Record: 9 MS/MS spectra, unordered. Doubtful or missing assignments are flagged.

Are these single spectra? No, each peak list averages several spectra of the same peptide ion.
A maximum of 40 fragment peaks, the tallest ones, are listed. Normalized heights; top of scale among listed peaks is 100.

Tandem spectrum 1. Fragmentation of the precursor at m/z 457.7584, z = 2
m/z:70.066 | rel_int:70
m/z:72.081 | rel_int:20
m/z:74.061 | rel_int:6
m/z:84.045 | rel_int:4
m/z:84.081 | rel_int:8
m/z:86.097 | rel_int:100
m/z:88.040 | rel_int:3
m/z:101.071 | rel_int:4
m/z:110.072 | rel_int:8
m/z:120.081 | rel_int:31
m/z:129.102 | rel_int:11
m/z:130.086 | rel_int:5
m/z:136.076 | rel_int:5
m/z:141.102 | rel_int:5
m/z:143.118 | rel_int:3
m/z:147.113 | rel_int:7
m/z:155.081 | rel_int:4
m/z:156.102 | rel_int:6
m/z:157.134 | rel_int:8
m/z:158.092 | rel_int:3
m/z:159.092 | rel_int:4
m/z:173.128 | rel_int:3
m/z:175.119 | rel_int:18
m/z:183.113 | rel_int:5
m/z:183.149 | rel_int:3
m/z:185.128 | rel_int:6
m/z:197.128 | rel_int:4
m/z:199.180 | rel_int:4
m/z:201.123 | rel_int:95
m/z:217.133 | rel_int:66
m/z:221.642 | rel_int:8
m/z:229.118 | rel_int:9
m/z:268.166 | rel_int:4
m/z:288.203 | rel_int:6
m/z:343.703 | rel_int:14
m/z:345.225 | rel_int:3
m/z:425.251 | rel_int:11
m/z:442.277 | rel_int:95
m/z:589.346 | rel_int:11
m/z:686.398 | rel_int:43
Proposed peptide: DIPFPGLR
Estimated confidence: high, 99%
Species: Escherichia coli; Order not shown by the fragments: D1-I2
Fragment annotation:
  175.12 y1
  288.20 y2
  345.23 y3
  442.28 y4
  221.64 y4++
  589.35 y5
  686.40 y6
  343.70 y6++
  229.12 b2
  158.09 y1-NH3
  425.25 y4-NH3
  88.04 a1
  201.12 a2
  155.08 int(PG)
  268.17 int(PGL)
  70.07 immonium P
  86.10 immonium L/I
  120.08 immonium F

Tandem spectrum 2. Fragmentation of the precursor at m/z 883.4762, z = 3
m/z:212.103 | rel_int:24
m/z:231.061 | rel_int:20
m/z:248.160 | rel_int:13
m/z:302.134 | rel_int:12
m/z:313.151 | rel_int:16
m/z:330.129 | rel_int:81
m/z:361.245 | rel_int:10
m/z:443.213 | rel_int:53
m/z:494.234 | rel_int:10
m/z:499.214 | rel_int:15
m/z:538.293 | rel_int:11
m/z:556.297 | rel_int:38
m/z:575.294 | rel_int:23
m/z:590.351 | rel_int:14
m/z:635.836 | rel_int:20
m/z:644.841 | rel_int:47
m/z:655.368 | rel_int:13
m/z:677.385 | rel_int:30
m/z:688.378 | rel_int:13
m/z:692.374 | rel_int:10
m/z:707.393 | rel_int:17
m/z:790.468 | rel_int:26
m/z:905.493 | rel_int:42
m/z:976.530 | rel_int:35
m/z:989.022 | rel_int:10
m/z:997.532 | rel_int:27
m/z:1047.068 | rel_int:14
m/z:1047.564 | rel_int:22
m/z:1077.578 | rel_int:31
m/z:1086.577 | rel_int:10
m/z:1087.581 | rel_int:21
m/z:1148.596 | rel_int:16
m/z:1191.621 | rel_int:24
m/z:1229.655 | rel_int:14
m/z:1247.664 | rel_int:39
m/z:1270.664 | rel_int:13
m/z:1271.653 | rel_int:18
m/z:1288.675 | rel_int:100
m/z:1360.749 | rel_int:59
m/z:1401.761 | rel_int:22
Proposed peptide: DDVLLVPAHSTVLPNTADLSTQLTK
Estimated confidence: high, 99%
Species: Escherichia coli; Order not shown by the fragments: P7-T11, T21-Q22, T24-K25
Fragment annotation:
  248.16 y2
  361.25 y3
  590.35 y5
  677.39 y6
  790.47 y7
  905.49 y8
  976.53 y9
  1077.58 y10
  1191.62 y11
  1288.68 y12
  644.84 y12++
  1401.76 y13
  997.53 y19++
  1047.07 y20++
  231.06 b2
  330.13 b3
  443.21 b4
  556.30 b5
  655.37 b6
  1148.60 b11
  1247.66 b12
  1360.75 b13
  1270.66 y12-H2O
  1271.65 y12-NH3
  635.84 y12-H2O++
  692.37 y13-H2O++
  989.02 y19-NH3++
  538.29 b5-H2O
  1229.66 b12-H2O
  302.13 a3
  212.10 int(PN)
  313.15 int(PNT)
  494.23 int(PAHST)
  499.21 int(PNTAD)
  1047.56 y20++ 13C

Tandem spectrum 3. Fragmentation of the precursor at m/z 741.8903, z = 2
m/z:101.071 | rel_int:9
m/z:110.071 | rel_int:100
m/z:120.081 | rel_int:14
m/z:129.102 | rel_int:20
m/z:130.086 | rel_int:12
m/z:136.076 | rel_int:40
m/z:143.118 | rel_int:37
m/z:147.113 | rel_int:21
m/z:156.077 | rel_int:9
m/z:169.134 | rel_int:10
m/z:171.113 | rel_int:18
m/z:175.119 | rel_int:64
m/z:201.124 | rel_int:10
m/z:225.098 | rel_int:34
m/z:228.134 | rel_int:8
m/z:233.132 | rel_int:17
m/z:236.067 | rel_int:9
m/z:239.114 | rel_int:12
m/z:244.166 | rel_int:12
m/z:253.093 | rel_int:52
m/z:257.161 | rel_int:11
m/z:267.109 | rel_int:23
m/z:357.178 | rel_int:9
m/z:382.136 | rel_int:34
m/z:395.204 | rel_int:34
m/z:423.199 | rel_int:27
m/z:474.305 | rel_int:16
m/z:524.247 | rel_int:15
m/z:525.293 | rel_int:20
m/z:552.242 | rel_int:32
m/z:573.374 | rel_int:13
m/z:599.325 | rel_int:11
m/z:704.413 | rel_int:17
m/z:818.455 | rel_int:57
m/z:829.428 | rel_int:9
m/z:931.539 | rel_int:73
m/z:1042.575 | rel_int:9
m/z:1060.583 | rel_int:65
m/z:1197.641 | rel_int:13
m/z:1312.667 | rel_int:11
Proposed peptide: AVDHEINMVSLVR
Estimated confidence: high, 99%
Species: Escherichia coli; Order not shown by the fragments: A1-V2, S10-V12
Fragment annotation:
  175.12 y1
  474.31 y4
  573.37 y5
  704.41 y6
  818.46 y7
  931.54 y8
  1060.58 y9
  1197.64 y10
  599.33 y10++
  1312.67 y11
  171.11 b2
  423.20 b4
  552.24 b5
  257.16 y2-NH3
  1042.58 y9-H2O
  143.12 a2
  395.20 a4
  524.25 a5
  201.12 int(SL)
  225.10 int(DH-CO)
  228.13 int(IN)
  239.11 int(HE-CO)
  253.09 int(DH)
  267.11 int(HE)
  357.18 int(EIN)
  382.14 int(DHE)
  110.07 immonium H

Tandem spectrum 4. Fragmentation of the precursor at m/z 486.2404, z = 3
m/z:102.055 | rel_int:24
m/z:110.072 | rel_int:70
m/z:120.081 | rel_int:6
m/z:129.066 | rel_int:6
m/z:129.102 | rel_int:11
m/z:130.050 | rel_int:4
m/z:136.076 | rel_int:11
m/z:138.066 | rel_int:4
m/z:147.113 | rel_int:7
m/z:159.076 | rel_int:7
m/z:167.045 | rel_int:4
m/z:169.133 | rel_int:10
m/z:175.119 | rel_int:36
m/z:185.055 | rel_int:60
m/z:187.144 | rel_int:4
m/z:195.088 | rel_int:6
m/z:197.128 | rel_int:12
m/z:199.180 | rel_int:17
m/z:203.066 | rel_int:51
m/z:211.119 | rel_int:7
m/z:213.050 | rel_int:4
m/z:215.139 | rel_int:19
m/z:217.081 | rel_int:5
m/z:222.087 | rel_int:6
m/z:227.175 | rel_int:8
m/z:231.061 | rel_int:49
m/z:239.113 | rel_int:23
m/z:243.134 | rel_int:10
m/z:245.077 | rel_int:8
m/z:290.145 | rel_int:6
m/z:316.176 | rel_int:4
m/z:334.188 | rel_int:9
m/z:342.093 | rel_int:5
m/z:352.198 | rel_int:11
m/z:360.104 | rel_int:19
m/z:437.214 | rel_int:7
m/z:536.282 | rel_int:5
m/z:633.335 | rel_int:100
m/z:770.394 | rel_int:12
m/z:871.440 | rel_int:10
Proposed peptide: DDEILTHPVFN[+0.9840]R
Estimated confidence: high, 99%
Species: Escherichia coli; Order not shown by the fragments: none
Fragment annotation:
  175.12 y1
  290.15 y2
  437.21 y3
  536.28 y4
  633.34 y5
  770.39 y6
  871.44 y7
  231.06 b2
  360.10 b3
  213.05 b2-H2O
  342.09 b3-H2O
  203.07 a2
  169.13 int(PV-CO)
  187.14 int(LT-CO)
  197.13 int(PV)
  199.18 int(IL-CO)
  211.12 int(TH-CO)
  215.14 int(LT)
  217.08 int(DE-CO)
  227.18 int(IL)
  239.11 int(TH)
  243.13 int(EI)
  245.08 int(DE)
  334.19 int(HPV)
  352.20 int(LTH)
  102.06 immonium E
  110.07 immonium H
  120.08 immonium F

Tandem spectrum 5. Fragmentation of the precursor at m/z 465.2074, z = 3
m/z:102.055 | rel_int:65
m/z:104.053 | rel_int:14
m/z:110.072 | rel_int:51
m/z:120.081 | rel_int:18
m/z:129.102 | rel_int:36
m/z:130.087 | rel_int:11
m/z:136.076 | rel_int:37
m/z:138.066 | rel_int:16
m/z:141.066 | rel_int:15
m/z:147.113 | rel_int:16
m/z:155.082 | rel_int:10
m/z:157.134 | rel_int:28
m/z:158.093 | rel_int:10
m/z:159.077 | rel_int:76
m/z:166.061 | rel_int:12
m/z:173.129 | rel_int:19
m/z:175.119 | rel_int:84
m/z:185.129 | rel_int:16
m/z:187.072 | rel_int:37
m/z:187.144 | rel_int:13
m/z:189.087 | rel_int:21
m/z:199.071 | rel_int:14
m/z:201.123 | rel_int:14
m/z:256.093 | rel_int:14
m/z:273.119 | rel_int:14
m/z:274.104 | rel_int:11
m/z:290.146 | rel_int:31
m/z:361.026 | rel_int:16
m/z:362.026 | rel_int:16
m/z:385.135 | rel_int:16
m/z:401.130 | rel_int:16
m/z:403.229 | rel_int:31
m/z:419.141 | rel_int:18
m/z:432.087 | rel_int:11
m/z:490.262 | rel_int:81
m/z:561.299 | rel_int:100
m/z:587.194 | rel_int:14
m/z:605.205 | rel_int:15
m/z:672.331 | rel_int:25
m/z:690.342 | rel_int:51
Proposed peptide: DASESDVEASLDR
Estimated confidence: high, 99%
Species: Escherichia coli; Order not shown by the fragments: D1-A2, E4-D6
Fragment annotation:
  175.12 y1
  290.15 y2
  403.23 y3
  490.26 y4
  561.30 y5
  690.34 y6
  187.07 b2
  274.10 b3
  605.21 b6
  158.09 y1-NH3
  273.12 y2-NH3
  672.33 y6-H2O
  256.09 b3-H2O
  385.14 b4-H2O
  587.19 b6-H2O
  159.08 a2
  173.13 int(SL-CO)
  201.12 int(SL)
  419.14 int(SESD)
  102.06 immonium E

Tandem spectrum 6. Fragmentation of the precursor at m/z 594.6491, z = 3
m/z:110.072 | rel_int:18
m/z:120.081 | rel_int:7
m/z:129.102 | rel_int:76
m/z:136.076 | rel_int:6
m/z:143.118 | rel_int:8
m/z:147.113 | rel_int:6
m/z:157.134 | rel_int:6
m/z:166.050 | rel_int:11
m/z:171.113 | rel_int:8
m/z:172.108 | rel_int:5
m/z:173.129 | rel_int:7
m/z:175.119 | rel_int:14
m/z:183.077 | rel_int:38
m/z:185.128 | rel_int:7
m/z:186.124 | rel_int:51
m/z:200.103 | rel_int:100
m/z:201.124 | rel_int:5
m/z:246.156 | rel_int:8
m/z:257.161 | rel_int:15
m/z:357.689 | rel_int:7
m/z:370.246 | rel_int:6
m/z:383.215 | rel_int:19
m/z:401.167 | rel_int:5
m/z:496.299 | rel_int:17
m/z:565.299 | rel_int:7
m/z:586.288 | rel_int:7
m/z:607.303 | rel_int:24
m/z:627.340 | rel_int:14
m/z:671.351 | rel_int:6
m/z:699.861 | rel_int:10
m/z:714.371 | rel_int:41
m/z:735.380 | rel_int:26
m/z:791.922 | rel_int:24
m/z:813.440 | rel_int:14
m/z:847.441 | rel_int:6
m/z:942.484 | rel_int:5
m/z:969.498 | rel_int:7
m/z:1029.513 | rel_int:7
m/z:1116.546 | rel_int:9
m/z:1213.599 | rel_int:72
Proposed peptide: AQIAGKPSSEVSMIHAR
Estimated confidence: high, 99%
Species: Escherichia coli; Order not shown by the fragments: A1-Q2
Fragment annotation:
  175.12 y1
  246.16 y2
  383.22 y3
  496.30 y4
  627.34 y5
  714.37 y6
  357.69 y6++
  813.44 y7
  942.48 y8
  1029.51 y9
  1116.55 y10
  1213.60 y11
  607.30 y11++
  671.35 y12++
  699.86 y13++
  735.38 y14++
  791.92 y15++
  200.10 b2
  969.50 b10
  847.44 y16-NH3++
  183.08 b2-NH3
  172.11 a2
  157.13 int(IA-CO)
  185.13 int(IA)
  186.12 int(GK)
  257.16 int(AGK)
  370.25 int(IAGK)
  401.17 int(PSSE)
  110.07 immonium H

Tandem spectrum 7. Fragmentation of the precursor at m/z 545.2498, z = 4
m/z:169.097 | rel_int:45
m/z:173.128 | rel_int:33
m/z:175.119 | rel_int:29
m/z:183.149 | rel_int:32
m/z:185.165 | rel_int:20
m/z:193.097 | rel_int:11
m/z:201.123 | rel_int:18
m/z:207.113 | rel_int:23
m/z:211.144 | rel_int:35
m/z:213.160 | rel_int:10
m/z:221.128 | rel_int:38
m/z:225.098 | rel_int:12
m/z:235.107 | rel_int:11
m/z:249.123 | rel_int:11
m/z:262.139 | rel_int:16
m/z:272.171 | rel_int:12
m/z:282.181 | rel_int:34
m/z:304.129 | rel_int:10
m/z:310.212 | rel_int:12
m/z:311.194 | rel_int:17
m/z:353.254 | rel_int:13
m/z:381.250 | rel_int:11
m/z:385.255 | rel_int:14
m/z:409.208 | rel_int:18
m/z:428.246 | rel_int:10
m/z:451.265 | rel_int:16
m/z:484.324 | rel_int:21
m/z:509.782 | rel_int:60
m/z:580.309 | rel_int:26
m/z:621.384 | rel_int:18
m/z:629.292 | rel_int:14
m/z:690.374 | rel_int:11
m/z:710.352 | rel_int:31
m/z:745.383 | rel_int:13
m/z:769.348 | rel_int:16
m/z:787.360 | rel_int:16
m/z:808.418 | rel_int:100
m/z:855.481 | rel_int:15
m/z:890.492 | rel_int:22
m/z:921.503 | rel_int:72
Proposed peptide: DGYTFVSHQQEVGTGYFDK
Estimated confidence: low, 60%
Also possible: something else (low, 40%)
Fragment annotation:
  262.14 y2
  409.21 y3
  629.29 y5
  787.36 y7
  769.35 y7-H2O

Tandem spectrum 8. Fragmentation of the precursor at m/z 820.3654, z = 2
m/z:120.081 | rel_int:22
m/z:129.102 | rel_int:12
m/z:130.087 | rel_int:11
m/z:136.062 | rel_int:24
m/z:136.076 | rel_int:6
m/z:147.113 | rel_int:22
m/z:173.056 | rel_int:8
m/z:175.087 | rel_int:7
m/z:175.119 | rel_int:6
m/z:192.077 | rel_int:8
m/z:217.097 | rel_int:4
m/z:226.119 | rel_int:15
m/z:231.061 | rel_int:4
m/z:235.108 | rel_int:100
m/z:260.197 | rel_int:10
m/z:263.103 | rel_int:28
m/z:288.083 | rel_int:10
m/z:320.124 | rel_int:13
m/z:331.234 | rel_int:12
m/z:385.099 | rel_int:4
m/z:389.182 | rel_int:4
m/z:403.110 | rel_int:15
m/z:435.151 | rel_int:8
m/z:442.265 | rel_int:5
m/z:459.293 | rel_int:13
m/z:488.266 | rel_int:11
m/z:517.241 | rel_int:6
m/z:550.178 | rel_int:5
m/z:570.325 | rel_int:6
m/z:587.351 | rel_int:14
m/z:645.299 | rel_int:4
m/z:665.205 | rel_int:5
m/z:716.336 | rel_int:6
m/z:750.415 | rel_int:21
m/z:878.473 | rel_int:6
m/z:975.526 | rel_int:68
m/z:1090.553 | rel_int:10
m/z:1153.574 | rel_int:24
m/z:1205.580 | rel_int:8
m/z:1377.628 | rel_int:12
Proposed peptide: DFGDDDPQYQQALK
Estimated confidence: high, 99%
Species: Escherichia coli; Order not shown by the fragments: D1-F2
Fragment annotation:
  147.11 y1
  260.20 y2
  331.23 y3
  459.29 y4
  587.35 y5
  750.42 y6
  878.47 y7
  975.53 y8
  488.27 y8++
  1090.55 y9
  1205.58 y10
  1377.63 y12
  263.10 b2
  320.12 b3
  435.15 b4
  550.18 b5
  665.21 b6
  129.10 y1-H2O
  130.09 y1-NH3
  442.27 y4-NH3
  570.33 y5-NH3
  235.11 a2
  173.06 int(GD)
  226.12 int(PQ)
  231.06 int(DD)
  288.08 int(GDD)
  389.18 int(PQY)
  403.11 int(GDDD)
  517.24 int(PQYQ)
  645.30 int(PQYQQ)
  716.34 int(PQYQQA)
  120.08 immonium F
  136.08 immonium Y

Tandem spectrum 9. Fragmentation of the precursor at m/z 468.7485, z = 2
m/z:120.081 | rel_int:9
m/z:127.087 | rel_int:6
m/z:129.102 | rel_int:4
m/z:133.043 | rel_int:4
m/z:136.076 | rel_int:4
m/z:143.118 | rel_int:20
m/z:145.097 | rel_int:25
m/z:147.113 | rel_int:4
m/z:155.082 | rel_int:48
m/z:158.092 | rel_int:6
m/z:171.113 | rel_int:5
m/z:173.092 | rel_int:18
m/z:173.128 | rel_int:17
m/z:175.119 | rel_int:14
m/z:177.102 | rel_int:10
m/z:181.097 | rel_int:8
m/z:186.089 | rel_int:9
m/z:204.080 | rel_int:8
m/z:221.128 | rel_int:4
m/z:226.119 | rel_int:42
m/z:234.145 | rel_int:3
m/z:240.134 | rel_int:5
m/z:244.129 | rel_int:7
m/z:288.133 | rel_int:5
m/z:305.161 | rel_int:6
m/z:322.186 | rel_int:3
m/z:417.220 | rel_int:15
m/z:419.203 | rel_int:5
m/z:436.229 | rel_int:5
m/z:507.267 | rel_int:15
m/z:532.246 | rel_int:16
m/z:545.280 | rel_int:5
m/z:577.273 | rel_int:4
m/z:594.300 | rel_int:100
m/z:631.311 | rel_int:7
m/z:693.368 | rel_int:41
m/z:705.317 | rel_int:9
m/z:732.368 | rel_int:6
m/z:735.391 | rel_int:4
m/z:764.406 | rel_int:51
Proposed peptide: ATAVSANFR
Estimated confidence: high, 99%
Species: Escherichia coli; Order not shown by the fragments: A1-T2
Fragment annotation:
  175.12 y1
  322.19 y2
  436.23 y3
  507.27 y4
  594.30 y5
  693.37 y6
  764.41 y7
  173.09 b2
  244.13 b3
  158.09 y1-NH3
  305.16 y2-NH3
  419.20 y3-NH3
  577.27 y5-NH3
  155.08 b2-H2O
  226.12 b3-H2O
  145.10 a2
  143.12 int(AV-CO)
  171.11 int(AV)
  186.09 int(AN)
  120.08 immonium F

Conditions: The sample was taken from Escherichia coli. Peptides were fragmented with HCD.